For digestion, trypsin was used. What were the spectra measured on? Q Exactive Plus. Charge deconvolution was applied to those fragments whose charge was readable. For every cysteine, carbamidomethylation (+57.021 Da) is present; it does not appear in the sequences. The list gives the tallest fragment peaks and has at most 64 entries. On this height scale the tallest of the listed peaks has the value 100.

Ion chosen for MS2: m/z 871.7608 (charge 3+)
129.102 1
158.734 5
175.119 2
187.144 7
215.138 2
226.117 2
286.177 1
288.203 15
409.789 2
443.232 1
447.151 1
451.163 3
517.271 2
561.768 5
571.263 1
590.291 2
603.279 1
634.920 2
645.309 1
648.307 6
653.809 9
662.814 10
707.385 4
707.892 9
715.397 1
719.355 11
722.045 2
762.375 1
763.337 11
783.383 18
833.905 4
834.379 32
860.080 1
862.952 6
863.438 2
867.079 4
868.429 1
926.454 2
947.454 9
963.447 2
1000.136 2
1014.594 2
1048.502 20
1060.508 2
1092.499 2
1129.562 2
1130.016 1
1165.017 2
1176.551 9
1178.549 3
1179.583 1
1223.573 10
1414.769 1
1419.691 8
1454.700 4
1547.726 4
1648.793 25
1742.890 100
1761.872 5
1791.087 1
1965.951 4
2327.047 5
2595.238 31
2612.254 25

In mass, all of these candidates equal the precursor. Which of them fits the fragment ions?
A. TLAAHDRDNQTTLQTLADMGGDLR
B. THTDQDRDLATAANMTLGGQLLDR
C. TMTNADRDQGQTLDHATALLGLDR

Best fit: A

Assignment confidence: 0.99
Assigned peaks:
- y8, 834.379
- b15-18, 1648.793
- y10, 1048.502
- b14(2+), 783.383
- y2, 288.203
- b13(2+), 719.355
- y7, 763.337
- b12(2+), 662.814
- b11, 1223.573
- y9, 947.454
- b12-18(2+), 653.809
- y11, 1176.551
- b13-18, 1419.691
- a2, 187.144
- y6, 648.307
- b10(2+), 561.768
- b16-18, 1761.872
- b15(2+), 833.905
- b18, 1965.951
- b14-18, 1547.726
- b2, 215.138
- y5, 517.271
- y1, 175.119
- y19(2+), 1060.508
- b3, 286.177
- b11-18(2+), 603.279